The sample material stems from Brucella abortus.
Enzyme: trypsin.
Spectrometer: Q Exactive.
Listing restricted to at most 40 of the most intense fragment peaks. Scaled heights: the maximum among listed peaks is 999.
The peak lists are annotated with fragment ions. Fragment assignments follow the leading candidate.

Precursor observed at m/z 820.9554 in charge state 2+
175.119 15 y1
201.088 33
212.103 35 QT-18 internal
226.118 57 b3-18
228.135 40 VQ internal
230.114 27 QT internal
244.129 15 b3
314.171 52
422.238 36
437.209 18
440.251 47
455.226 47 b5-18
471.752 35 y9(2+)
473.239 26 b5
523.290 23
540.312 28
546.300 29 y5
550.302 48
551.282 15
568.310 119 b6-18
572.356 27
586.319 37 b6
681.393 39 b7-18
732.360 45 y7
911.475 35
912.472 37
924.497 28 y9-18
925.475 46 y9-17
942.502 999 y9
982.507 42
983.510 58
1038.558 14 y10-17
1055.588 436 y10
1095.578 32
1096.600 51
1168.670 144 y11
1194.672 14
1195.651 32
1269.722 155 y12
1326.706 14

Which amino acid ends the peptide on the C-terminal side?
Arginine (R)

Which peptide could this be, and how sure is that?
{"GSVQTIIPLGENGSLR": 0.99}
Further peaks fit a co-eluting peptide: AEIMVLASHDLANVR [z=2] - 201.088 b2; 314.171 b3; 572.356 y5; 911.475 y8; 982.507 y9